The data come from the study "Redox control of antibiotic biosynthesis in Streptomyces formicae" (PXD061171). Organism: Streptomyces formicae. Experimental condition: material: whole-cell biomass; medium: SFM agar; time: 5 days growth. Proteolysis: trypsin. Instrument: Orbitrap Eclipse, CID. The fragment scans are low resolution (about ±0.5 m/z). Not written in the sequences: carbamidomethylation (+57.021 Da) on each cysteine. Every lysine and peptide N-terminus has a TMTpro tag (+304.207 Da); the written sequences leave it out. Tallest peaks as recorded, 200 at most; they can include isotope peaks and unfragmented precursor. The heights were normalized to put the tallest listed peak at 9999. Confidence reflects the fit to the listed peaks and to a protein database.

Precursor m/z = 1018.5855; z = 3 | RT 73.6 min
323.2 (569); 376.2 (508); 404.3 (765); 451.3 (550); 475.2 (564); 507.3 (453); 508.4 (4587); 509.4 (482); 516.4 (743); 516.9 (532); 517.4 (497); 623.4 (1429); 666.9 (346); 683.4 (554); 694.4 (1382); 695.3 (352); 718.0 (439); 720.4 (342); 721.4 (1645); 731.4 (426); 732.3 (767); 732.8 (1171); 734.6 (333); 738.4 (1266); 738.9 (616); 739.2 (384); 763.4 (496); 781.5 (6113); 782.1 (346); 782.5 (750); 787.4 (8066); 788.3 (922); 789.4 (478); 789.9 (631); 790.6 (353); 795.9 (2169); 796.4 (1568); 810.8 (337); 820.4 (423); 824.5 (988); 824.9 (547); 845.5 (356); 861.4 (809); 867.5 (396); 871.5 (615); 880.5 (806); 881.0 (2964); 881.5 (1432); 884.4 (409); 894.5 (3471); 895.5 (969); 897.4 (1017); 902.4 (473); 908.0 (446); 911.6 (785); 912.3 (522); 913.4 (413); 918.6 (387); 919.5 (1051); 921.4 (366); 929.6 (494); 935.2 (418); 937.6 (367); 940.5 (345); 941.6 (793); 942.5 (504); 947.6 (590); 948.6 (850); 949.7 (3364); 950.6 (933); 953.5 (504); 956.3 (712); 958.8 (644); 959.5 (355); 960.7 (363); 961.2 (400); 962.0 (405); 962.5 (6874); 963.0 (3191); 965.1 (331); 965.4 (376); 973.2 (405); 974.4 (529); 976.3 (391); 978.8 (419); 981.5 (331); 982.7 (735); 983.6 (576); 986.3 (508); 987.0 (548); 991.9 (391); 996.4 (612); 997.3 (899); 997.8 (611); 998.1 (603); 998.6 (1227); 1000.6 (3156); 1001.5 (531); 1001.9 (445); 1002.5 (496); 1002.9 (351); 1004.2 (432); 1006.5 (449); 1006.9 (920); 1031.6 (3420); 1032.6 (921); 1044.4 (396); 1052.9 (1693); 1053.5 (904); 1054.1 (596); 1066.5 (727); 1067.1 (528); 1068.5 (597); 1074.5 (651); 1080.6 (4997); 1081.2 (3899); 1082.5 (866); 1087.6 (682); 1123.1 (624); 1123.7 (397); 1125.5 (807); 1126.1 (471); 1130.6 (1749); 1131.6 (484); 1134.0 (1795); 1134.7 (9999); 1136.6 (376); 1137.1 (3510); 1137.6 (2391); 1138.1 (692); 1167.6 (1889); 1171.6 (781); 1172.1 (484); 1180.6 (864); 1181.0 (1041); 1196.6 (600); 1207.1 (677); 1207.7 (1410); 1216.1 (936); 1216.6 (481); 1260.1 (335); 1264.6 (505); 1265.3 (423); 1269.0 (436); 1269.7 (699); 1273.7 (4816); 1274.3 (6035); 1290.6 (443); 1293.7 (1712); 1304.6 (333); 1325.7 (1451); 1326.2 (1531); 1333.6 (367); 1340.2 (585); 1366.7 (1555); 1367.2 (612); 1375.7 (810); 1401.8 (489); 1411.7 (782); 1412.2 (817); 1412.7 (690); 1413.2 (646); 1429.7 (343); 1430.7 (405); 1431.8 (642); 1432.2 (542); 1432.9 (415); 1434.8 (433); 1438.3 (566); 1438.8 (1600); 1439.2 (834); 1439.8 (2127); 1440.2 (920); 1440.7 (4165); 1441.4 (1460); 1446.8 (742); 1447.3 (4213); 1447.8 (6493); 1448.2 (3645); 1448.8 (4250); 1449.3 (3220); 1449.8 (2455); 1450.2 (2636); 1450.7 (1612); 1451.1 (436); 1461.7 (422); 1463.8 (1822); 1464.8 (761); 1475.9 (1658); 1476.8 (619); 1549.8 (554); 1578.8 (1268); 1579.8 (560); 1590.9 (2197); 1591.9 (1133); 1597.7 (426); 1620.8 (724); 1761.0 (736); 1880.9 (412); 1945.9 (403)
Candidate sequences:
1. VIKPGGTVDDGIYVHLSADGK, very strong, 99%
Modified residues: only the fixed ones
Calculated monoisotopic mass: 3052.7379 Da
Cleavages seen: 16 of 20
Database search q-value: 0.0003
From protein: Uncharacterized protein (KY5_3090, A0A291Q967)
Residues: 75-95
Species: Streptomyces formicae
Precursor neutral mass: 3052.735 Da
Residues whose order the peaks leave open: I2-K3, P4-G6, V8-D9
Annotated peaks: y1 = 451.3, y2 = 508.4, y3 = 623.4, y4 = 694.4, y5 = 781.5, y6 = 894.5, y7 = 1031.6, y8 = 1130.6, y9 = 1293.7, y11 = 1463.8, y11++ = 732.8, y12 = 1578.8, y12++ = 789.9, y14++ = 897.4, y15++ = 947.6, y18++ = 1052.9, y20++ = 1326.2, b1 = 404.3, b3 = 949.7, b9 = 1475.9, b9++ = 738.4, b10 = 1590.9, b10++ = 795.9, b11++ = 824.5, b12 = 1761.0, b12++ = 881.0, b13++ = 962.5, b15++ = 1080.6, b16++ = 1137.1, b17++ = 1181.0, b18++ = 1216.1, b19++ = 1273.7, y5-H2O = 763.4, y2 13C = 509.4, y4 13C = 695.3, y6 13C = 895.5, b3 13C = 950.6, y7 13C = 1032.6, y8 13C = 1131.6, y11 13C = 1464.8, b9 13C = 1476.8, y12 13C = 1579.8, b10 13C = 1591.9